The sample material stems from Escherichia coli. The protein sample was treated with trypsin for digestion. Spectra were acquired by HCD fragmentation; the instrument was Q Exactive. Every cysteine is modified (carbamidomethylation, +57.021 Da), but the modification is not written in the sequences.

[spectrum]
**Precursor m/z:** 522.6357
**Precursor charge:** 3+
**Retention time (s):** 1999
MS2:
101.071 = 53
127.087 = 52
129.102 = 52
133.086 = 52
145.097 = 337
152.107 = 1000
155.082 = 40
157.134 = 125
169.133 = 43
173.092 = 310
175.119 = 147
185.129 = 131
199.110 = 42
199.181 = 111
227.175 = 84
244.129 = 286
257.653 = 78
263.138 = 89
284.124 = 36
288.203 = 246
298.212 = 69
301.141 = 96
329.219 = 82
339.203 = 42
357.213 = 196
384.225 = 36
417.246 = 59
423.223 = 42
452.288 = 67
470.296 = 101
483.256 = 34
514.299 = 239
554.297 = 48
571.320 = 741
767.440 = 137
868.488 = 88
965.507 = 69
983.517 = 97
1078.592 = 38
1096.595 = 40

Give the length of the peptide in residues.
It contains 14 residues.

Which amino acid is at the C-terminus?
Arginine, written R.

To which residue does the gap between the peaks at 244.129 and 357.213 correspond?
The step is 113.084; leucine or isoleucine (L/I) has residue mass 113.084 and matches it.

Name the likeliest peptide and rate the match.
TAAILLDTK[+68.0262]GPEIR, probability 0.99

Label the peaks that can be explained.
a2	145.097
b2-H2O	155.082
int(AI-CO)	157.134
b2	173.092
y1	175.119
int(AI)	185.129
int(IL-CO)	199.181
int(IL)	227.175
b3	244.129
y4^2	257.653
int(GPE)	284.124
y2	288.203
int(AIL)	298.212
a4	329.219
b4-H2O	339.203
b4	357.213
y6^2	384.225
y3	417.246
b5-H2O	452.288
b5	470.296
y8-H2O^2	483.256
y4	514.299
y5-NH3	554.297
y5	571.320
y6	767.440
y7	868.488
y8-H2O	965.507
y8	983.517
y9-H2O	1078.592
y9	1096.595